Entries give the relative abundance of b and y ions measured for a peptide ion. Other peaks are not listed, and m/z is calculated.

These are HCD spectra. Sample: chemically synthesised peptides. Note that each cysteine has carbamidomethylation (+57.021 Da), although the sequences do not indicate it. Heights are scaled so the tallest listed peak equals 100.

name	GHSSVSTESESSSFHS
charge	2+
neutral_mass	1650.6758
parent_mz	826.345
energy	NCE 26
"#","m/z (Th)","Relative intensity","assignment"
"1","195.088","100","b2"
"2","243.109","31","y2"
"3","282.120","39","b3"
"4","369.152","14","b4"
"5","468.220","30","b5"
"6","555.252","14","b6"
"7","651.273","14","y6"
"8","773.824","44","b15(2+)"
"9","785.342","12","b8"
"10","867.348","23","y8"
"11","1097.438","17","y10"
"12","1184.470","80","y11"
"13","1370.571","28","y13"
"14","1409.582","14","b14"
"15","1457.603","60","y14"
$$$$

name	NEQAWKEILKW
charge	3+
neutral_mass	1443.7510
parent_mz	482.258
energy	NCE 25
"#","m/z (Th)","Relative intensity","assignment"
"1","205.097","100","y1"
"2","244.093","26","b2"
"3","333.192","25","y2"
"4","372.151","9","b3"
"5","408.753","20","y6(2+)"
"6","446.276","39","y3"
"7","501.792","26","y7(2+)"
"8","537.311","74","y8(2+)"
"9","559.360","25","y4"
"10","601.340","70","y9(2+)"
"11","665.861","49","y10(2+)"
"12","688.403","34","y5"
"13","886.405","10","b7"
$$$$

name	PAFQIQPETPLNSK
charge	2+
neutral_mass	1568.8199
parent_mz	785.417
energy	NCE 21
"#","m/z (Th)","Relative intensity","assignment"
"1","147.113","6","y1"
"2","169.097","8","b2"
"3","234.145","7","y2"
"4","316.166","10","b3"
"5","348.188","5","y3"
"6","444.224","36","b4"
"7","557.308","43","b5"
"8","558.325","35","y5"
"9","659.372","7","y6"
"10","685.367","69","b6"
"11","701.372","16","y12(2+)"
"12","736.891","3","y13(2+)"
"13","782.420","3","b7"
"14","788.415","3","y7"
"15","885.468","100","y8"
"16","911.462","3","b8"
"17","1012.510","10","b9"
"18","1013.526","35","y9"
"19","1126.610","19","y10"
"20","1254.669","7","y11"
"21","1401.737","2","y12"
$$$$

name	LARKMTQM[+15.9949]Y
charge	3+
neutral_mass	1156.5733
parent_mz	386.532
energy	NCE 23
"#","m/z (Th)","Relative intensity","assignment"
"1","182.081","37","y1"
"2","185.128","3","b2"
"3","235.166","1","b4(2+)"
"4","300.686","4","b5(2+)"
"5","329.117","6","y2"
"6","341.230","2","b3"
"7","351.210","2","b6(2+)"
"8","415.239","51","b7(2+)"
"9","469.325","2","b4"
"10","487.233","1","y7(2+)"
"11","488.757","100","b8(2+)"
"12","522.752","14","y8(2+)"
"13","558.223","1","y4"
"14","600.365","1","b5"
"15","701.413","1","b6"
"16","829.471","1","b7"
$$$$

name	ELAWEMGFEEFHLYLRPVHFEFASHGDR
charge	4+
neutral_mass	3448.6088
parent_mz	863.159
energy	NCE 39
"#","m/z (Th)","Relative intensity","assignment"
"1","175.119","100","y1"
"2","243.134","64","b2"
"3","314.171","20","b3"
"4","347.167","13","y3"
"5","484.226","9","y4"
"6","500.250","8","b4"
"7","571.258","9","y5"
"8","601.771","7","y10(2+)"
"9","642.295","12","y6"
"10","694.354","9","y17(3+)"
"11","699.831","9","y12(2+)"
"12","743.376","9","y18(3+)"
"13","777.882","12","y13(2+)"
"14","789.364","28","y7"
"15","834.424","17","y14(2+)"
"16","915.955","52","y15(2+)"
"17","918.406","17","y8"
"18","972.497","59","y16(2+)"
"19","1041.027","33","y17(2+)"
"20","1065.475","21","y9"
"21","1107.529","8","y27(3+)"
"22","1114.561","23","y18(2+)"
"23","1179.082","13","y19(2+)"
"24","1202.534","15","y10"
"25","1243.604","13","y20(2+)"
"26","1345.649","20","y22(2+)"
"27","1398.655","24","y12"
"28","1411.169","10","y23(2+)"
$$$$

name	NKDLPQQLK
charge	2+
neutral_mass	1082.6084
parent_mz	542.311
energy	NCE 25
"#","m/z (Th)","Relative intensity","assignment"
"1","147.113","18","y1"
"2","243.145","43","b2"
"3","260.197","11","y2"
"4","307.187","1","y5(2+)"
"5","348.687","2","b6(2+)"
"6","358.172","40","b3"
"7","363.729","1","y6(2+)"
"8","388.255","7","y3"
"9","412.717","7","b7(2+)"
"10","469.259","3","b8(2+)"
"11","471.256","47","b4"
"12","485.290","44","y8(2+)"
"13","516.314","3","y4"
"14","568.309","1","b5"
"15","613.367","99","y5"
"16","696.367","3","b6"
"17","726.451","39","y6"
"18","824.426","7","b7"
"19","841.478","100","y7"
"20","937.510","8","b8"
"21","969.573","1","y8"
$$$$

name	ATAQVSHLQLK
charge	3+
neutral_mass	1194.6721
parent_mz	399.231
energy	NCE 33
"#","m/z (Th)","Relative intensity","assignment"
"1","147.113","73","y1"
"2","173.092","62","b2"
"3","260.197","45","y2"
"4","319.703","23","y5(2+)"
"5","363.219","29","y6(2+)"
"6","388.255","49","y3"
"7","412.753","18","y7(2+)"
"8","476.782","6","y8(2+)"
"9","501.340","54","y4"
"10","512.301","23","y9(2+)"
"11","562.825","5","y10(2+)"
"12","638.398","38","y5"
"13","725.430","100","y6"
"14","824.499","76","y7"
"15","952.557","12","y8"
$$$$